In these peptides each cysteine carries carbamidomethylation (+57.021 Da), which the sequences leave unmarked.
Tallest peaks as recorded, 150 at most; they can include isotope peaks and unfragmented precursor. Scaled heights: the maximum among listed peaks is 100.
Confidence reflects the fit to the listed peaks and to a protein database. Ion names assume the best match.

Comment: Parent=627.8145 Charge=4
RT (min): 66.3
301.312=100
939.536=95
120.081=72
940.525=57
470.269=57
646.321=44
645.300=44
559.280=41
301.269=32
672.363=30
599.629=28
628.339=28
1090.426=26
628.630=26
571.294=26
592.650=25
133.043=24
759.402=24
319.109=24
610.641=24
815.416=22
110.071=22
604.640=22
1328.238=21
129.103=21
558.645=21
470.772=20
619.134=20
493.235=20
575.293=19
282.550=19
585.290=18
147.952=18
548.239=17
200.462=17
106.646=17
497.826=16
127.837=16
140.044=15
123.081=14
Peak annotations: 559.280 (y5) | 672.363 (y6) | 939.536 (y9) | 470.269 (y9++) | 645.300 (b5) | 815.416 (b7) | 129.103 (y1-H2O) | 493.235 (b9-H2O++) | 319.109 (int. SCA) | 110.071 (immonium H) | 120.081 (immonium F) | 133.043 (immonium C(cam)) | 470.772 (y9++ M+1)
First choice: KQDLCLGSTTSCAFPGLISTHSK, probability 60%; else something unlisted, probability 40%

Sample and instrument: Species: Homo sapiens. Sample details: material: articular cartilage; clinical group: normal (Collins grade 0-1); treatment: no treatment; time: 21 days culture; medium: low-glucose phenol red-free DMEM. The digestion used trypsin. Spectra were acquired by HCD fragmentation; the instrument was Q Exactive HF-X.